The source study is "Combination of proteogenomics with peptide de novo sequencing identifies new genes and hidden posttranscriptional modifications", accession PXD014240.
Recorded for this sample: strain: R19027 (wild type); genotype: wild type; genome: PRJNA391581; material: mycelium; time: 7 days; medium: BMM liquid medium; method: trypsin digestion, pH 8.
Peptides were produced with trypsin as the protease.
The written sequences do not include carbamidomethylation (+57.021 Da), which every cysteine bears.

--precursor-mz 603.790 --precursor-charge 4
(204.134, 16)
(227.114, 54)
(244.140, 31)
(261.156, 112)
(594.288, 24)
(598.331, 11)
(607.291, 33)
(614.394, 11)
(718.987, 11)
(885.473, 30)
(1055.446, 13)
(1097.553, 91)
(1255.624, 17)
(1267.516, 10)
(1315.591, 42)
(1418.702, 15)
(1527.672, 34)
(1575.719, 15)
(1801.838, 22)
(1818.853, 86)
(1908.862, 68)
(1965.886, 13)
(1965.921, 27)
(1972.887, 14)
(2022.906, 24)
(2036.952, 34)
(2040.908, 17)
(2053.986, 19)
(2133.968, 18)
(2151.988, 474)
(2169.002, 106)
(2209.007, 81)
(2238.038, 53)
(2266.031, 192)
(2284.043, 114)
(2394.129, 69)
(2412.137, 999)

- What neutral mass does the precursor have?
  (m/z − 1.00728) × 4 = 2411.131 Da.

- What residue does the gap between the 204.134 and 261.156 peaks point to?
  The separation is 57.022, consistent with glycine (G) at residue mass 57.021.

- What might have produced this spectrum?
  1) SRPVSAMRPDGTYREDFADGGK	near certain, 99%

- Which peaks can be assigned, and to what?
  204.134 is y2, 227.114 is b2-NH3, 244.140 is b2, 261.156 is y3, 594.288 is y6, 598.331 is b6, 885.473 is b8, 1097.553 is b10, 1255.624 is b12, 1315.591 is y12, 1527.672 is y14, 1801.838 is b16-NH3, 1818.853 is b16, 1965.921 is b17, 1972.887 is y18, 2036.952 is b18, 2133.968 is b19-H2O, 2151.988 is b19, 2169.002 is y20, 2209.007 is b20, 2238.038 is a21, 2266.031 is b21, 2412.137 is p